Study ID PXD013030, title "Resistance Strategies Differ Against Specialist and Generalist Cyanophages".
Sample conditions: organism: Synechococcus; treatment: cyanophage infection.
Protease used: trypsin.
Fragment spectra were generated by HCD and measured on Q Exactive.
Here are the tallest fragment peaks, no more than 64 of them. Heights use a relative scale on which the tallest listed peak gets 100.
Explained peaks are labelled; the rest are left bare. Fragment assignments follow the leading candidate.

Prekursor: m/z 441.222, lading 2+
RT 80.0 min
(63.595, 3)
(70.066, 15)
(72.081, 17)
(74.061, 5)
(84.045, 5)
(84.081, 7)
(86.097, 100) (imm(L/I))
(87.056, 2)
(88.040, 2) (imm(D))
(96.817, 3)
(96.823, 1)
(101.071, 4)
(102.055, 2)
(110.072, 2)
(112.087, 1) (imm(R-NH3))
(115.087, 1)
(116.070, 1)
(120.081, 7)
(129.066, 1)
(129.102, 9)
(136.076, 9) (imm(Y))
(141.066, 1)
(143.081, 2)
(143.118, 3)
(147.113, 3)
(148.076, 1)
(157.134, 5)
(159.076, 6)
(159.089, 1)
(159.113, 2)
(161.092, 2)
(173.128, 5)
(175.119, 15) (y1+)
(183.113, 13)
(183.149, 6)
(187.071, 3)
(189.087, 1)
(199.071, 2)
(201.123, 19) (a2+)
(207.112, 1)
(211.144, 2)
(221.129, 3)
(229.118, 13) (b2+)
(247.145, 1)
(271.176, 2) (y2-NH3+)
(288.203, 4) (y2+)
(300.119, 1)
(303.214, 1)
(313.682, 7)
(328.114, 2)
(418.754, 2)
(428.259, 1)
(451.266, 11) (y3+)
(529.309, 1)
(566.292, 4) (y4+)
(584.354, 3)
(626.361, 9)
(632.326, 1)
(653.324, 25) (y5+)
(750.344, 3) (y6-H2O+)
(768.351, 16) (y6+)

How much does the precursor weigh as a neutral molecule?
(m/z − 1.00728) × 2 = 880.429 Da.

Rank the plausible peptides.
  LDSDYLR: 0.99

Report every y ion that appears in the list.
y1, y2, y3, y4, y5 and y6.